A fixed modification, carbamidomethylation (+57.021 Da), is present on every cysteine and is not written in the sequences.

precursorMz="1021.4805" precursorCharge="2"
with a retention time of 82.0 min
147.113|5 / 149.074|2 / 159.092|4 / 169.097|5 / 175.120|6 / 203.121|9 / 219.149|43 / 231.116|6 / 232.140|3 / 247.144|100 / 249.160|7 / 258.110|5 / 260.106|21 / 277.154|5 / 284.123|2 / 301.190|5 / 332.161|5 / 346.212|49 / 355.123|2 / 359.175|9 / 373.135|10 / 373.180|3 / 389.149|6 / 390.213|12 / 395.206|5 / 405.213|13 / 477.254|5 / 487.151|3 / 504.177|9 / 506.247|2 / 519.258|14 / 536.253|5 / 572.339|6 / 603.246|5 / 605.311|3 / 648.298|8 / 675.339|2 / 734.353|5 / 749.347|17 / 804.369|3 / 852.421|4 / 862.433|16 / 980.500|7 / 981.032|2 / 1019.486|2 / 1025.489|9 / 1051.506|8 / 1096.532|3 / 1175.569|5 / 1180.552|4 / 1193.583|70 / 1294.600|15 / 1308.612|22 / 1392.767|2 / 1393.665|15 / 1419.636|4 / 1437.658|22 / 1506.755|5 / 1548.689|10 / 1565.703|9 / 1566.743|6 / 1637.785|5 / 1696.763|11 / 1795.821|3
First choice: VFVMQEDPAYLTEEGWK
Reliability: very strong
Competing matches: -
Precursor error: -1.9 ppm | Cleavages seen: 14 of 16 | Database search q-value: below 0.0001 | Protein: Lipoprotein (MXAN_4984, Q1D2I3) | Location: 417-433 | Protein's organism: Myxococcus xanthus | Stretches of unproven order: V1-F2, G15-W16
Peak identities:
* 247.14 = b2
* 1193.58 = y10
* 346.21 = b3
* 219.15 = a2
* 1437.66 = y12
* 1308.61 = y11
* 260.11 = MQ internal
* 749.35 = y6
* 862.43 = y7
* 519.26 = y4
* 390.21 = y3
* 1696.76 = y14
* 373.14 = QED internal
* 1548.69 = y13-NH3
* 1025.49 = y8
* 1565.70 = y13
* 504.18 = MQED internal
* 203.12 = VM-CO internal
* 359.18 = VMQ internal
* 648.30 = y5
* 389.15 = MQE internal
* 231.12 = VM internal
* 734.35 = b6
* 258.11 = QE internal
* 147.11 = y1
* 332.16 = PAY internal
* 169.10 = PA internal
* 477.25 = b4
* 1175.57 = y10-H2O
* 1419.64 = y12-H2O
* 159.09 = immonium W
* 1096.53 = y9
* 605.31 = b5
* 1795.82 = y15
* 355.12 = QED-H2O internal
* 675.34 = PAYLTE internal
* 284.12 = DPA internal
Likely also present: YIQMLVNEAQSLQEYGR/2 at m/z 1021.50, with y1 175.12, y2 232.14, b2 277.15, y3 395.21, b3 405.21, b4 536.25, y7 852.42, y10 1180.55, y11 1294.60, y12 1393.67, y13 1506.76

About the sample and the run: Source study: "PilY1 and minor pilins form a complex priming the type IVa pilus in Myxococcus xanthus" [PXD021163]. Species sampled: Myxococcus xanthus DK 1622. Conditions of this sample: strain: DK1622 derivative. Protein cleavage by trypsin. Instrument of acquisition: Q Exactive.